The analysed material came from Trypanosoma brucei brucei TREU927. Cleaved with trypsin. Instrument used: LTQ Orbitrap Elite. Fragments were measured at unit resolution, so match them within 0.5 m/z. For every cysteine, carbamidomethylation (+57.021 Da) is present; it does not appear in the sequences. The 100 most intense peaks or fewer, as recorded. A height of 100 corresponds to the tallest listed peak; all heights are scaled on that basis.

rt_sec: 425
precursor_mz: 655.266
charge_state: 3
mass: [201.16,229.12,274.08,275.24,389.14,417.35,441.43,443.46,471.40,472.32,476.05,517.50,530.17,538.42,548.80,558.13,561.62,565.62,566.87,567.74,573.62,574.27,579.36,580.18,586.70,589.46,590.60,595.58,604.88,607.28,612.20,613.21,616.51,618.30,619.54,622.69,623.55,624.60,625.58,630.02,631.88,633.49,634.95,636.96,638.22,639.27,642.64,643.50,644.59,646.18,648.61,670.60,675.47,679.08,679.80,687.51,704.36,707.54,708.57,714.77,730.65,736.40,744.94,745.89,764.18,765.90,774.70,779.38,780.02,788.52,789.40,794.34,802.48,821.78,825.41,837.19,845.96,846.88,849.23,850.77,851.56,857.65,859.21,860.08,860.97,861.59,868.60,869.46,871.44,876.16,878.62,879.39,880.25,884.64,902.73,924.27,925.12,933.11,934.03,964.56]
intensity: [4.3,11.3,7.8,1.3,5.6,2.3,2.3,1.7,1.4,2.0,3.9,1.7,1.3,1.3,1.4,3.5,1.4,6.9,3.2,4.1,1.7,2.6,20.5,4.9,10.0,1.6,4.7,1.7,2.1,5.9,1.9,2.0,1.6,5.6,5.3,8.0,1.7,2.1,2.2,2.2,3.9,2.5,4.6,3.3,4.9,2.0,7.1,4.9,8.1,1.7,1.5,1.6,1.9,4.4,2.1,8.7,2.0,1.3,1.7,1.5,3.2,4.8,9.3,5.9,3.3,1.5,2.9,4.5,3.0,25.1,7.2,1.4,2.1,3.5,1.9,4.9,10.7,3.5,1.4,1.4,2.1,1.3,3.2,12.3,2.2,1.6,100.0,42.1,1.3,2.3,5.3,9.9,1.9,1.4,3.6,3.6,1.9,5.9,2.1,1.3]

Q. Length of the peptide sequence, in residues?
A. 17 residues in total.

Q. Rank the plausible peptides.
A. VECSDANHSDQNMSDVR 0.99

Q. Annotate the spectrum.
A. 201.16 [a2]; 229.12 [b2]; 274.08 [y2]; 579.36 [y15+++]; 607.28 [y5]; 622.69 [b11++]; 687.51 [y12++]; 744.94 [y13++ or b13++]; 788.52 [y14++ or b14++]; 845.96 [b15++]; 868.60 [y15++]

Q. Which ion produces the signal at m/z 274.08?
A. m/z 274.08 represents y2, namely the last 2 residues (VR), charge 1+.

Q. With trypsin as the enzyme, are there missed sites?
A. No missed sites.